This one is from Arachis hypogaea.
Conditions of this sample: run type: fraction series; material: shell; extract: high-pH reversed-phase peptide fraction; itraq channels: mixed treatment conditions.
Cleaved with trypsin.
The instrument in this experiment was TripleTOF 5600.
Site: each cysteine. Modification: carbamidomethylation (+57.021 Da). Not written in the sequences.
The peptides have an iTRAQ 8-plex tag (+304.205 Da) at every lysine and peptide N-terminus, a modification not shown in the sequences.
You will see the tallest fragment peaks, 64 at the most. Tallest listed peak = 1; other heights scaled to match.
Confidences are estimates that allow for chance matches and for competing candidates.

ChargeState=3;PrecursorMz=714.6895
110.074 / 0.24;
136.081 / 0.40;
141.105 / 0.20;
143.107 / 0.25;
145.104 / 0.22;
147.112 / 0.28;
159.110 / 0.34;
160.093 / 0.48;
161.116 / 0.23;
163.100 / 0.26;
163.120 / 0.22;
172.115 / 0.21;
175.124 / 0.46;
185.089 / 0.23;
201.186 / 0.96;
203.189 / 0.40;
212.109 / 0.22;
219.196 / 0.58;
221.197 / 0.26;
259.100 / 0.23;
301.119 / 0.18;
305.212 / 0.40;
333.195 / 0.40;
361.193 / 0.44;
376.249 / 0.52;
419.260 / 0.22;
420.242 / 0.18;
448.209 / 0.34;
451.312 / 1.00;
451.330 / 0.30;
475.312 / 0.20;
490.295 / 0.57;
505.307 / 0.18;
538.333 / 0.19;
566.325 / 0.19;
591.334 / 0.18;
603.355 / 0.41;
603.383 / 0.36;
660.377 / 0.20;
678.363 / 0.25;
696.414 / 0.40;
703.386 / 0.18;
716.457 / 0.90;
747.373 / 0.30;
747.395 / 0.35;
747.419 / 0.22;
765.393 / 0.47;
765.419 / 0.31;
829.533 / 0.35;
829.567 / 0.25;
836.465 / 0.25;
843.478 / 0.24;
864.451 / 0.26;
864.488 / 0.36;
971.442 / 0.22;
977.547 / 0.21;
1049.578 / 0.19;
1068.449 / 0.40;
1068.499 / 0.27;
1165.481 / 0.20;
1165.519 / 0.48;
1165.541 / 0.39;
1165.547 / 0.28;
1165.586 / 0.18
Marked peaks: 448.209 is y4 | 1068.449 is y9 | 1165.519 is y10 +P | 376.249 is b1 +A | 591.334 is b3 +QS | 678.363 is b4 +S | 765.393 is b5 +S | 864.451 is b6 +V | 977.547 is b7 +L | 747.395 is b5-18 | 836.465 is a6 | 305.212 is whole tag
Sequence: AQSSSVLPPNFFDDSAR
Match probability: 0.90
Molecular formula: C87[13C]7H144N25[15N]O31
Matched intensity: 20%
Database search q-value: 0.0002
Stretches of unproven order: Q2-S3, P9-D13, D14-R17